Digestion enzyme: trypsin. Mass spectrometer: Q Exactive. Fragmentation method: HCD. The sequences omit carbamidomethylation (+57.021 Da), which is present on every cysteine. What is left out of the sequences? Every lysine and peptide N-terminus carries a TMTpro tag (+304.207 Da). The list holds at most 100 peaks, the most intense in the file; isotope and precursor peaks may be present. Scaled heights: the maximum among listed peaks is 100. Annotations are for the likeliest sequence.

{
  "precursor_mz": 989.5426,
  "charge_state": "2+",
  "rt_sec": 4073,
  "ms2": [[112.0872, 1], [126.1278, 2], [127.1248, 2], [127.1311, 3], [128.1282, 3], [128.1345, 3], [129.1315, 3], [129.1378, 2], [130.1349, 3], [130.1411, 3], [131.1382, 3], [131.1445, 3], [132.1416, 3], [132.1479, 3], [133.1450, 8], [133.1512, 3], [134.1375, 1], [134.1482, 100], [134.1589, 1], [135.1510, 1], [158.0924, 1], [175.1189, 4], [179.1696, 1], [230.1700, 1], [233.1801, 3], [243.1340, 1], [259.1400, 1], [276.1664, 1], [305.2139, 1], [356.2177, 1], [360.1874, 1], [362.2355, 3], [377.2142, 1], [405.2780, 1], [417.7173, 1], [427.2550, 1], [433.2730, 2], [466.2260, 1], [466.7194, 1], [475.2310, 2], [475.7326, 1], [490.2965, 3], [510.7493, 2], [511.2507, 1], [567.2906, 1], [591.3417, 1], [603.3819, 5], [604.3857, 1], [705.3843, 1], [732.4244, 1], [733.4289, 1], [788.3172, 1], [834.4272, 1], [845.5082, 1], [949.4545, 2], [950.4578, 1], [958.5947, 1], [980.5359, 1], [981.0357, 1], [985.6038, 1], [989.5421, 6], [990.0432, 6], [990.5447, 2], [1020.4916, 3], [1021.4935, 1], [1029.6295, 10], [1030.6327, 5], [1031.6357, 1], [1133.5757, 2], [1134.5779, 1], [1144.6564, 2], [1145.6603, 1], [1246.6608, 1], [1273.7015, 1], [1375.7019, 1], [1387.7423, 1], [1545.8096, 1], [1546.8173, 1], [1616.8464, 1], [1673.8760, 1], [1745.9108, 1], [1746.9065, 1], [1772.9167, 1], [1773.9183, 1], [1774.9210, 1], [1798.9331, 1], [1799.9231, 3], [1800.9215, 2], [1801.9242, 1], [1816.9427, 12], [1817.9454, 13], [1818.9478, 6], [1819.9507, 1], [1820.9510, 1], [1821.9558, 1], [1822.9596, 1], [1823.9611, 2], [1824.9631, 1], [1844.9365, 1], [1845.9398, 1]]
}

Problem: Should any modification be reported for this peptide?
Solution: Negative.

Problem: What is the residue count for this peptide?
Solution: Peptide length = 16 residues.

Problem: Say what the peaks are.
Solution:
112.0872	imm(R-NH3)
126.1278	tag reporter
127.1248	tag reporter
127.1311	tag reporter
128.1282	tag reporter
128.1345	tag reporter
129.1315	tag reporter
129.1378	tag reporter
130.1349	tag reporter
130.1411	tag reporter
131.1382	tag reporter
131.1445	tag reporter
132.1416	tag reporter
132.1479	tag reporter
133.1450	tag reporter
133.1512	tag reporter
134.1482	tag reporter
134.1589	tag reporter
135.1510	tag reporter
158.0924	y_1-NH3
175.1189	y_1
243.1340	internal IE
259.1400	y_2-NH3
276.1664	y_2
305.2139	whole tag
356.2177	internal LIE
360.1874	y_3-NH3
362.2355	b_1
377.2142	y_3
405.2780	a_2
427.2550	internal ALIE
433.2730	b_2
490.2965	b_3
591.3417	b_4
603.3819	y_5
604.3857	y_5 M+1
705.3843	b_5
732.4244	y_6
733.4289	y_6 M+1
834.4272	b_6
845.5082	y_7
949.4545	b_7
950.4578	b_7 M+1
958.5947	y_8
980.5359	precursor-H2O^2+
981.0357	precursor-H2O^2+ M+1
989.5421	precursor^2+
990.0432	precursor^2+ M+1
990.5447	precursor^2+ M+2
1020.4916	b_8
1021.4935	b_8 M+1
1029.6295	y_9
1030.6327	y_9 M+1
1031.6357	y_9 M+2
1133.5757	b_9
1134.5779	b_9 M+1
1144.6564	y_10
1145.6603	y_10 M+1
1246.6608	b_10
1273.7015	y_11
1375.7019	b_11
1387.7423	y_12
1545.8096	y_14
1546.8173	y_14 M+1
1616.8464	y_15

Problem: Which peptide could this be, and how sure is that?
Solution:
- GAGTNEDALIEILTTR 0.99

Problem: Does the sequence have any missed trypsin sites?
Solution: Missed sites: 0.

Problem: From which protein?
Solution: Annexin A3 (ANXA3, P12429), residues 105 to 120.